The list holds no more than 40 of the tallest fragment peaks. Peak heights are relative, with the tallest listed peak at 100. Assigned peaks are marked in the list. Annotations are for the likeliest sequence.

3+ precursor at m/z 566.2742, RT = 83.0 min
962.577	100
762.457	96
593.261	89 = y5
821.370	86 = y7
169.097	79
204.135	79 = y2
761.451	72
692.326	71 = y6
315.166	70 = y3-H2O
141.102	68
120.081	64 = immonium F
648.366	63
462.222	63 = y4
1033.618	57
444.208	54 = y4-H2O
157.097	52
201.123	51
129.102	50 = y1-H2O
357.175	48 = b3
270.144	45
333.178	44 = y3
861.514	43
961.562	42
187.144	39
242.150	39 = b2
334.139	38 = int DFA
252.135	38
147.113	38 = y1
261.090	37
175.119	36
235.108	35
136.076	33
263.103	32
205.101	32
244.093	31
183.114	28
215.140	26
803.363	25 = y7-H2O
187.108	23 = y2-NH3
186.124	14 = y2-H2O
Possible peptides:
1. LQDFASTIEVMEEGK | 99%
Modified residues: none
Precursor mass error: -1.0 ppm
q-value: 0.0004
Source protein: Myosin-11 (Myh11, O08638)
Location: 1380-1394
Taxon: Mus musculus
Observed mass: 1695.801 Da

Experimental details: Source organism: Mus musculus. Experimental condition: material: prostate; treatment: untreated; time: 8 weeks. Protease: trypsin. Instrument used: Q Exactive. Fragmentation used: HCD.